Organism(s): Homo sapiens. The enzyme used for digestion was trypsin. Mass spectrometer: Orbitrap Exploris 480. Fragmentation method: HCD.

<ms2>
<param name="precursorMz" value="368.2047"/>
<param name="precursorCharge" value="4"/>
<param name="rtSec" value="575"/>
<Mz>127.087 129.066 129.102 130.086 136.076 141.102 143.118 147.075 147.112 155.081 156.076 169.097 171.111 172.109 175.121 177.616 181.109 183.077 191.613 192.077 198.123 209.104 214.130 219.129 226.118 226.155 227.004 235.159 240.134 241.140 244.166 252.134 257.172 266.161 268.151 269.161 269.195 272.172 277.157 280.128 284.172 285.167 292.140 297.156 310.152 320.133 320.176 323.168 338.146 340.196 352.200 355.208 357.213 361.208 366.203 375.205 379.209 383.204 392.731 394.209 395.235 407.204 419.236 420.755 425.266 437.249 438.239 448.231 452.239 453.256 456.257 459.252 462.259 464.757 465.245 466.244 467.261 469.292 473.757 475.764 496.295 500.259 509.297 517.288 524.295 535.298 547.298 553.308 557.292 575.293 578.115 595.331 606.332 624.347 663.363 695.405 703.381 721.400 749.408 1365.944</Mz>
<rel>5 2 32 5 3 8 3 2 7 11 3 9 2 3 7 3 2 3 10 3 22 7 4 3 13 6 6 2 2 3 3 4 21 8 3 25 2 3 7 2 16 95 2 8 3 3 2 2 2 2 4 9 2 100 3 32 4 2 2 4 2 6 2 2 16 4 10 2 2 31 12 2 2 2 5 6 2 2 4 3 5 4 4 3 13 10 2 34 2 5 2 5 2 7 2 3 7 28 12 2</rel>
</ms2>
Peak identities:
mz,ion
147.11,y1 +K
284.17,y2 +H
355.21,y3 +A
456.26,y4 +T
553.31,y5 +P
277.16,y5++
624.35,y6 +A
721.40,y7 +P
361.21,y7++
241.14,y7+++
438.24,y9++ +T[Dehydrated]A
473.76,y10++ +A
214.13,b2 +RG
285.17,b3 +A
191.61,b4++ +P
453.26,b5 +A
524.30,b6 +A
595.33,b7 +A
749.41,b9 +T[Dehydrated]A
375.21,b9++
459.25,b11++ +PA
129.10,y1-H2O
130.09,y1-NH3
266.16,y2-H2O
535.30,y5-H2O
268.15,y5-H2O++
606.33,y6-H2O
703.38,y7-H2O
352.20,y7-H2O++
464.76,y10-H2O++
465.25,y10-NH3++
366.20,b9-H2O++
257.17,a3
496.30,a6
127.09,internal-AT[Dehydrated]-CO
129.07,internal-GA
141.10,internal-AP-CO
155.08,internal-AT[Dehydrated]
169.10,internal-AP
181.11,internal-AH-CO
209.10,internal-AH
226.12,internal-GAP
240.13,internal-APA
252.13,internal-T[Dehydrated]AP
292.14,internal-TAH-H2O
297.16,internal-GAPA
310.15,internal-TAH
323.17,internal-AT[Dehydrated]AP
394.21,internal-PAAAT[Dehydrated]
407.20,internal-PTAH
575.29,internal-PAPTAH
Hits:
1) RGAPAAAT[Dehydrated]APAPTAHK [0.90]
PTMs: dehydration on T8
Monoisotopic mass: 1468.7899 Da
Precursor mass error: -0.1 ppm
Explained intensity: 77%
Source protein: Histone H1.10 (H1-10, Q92522)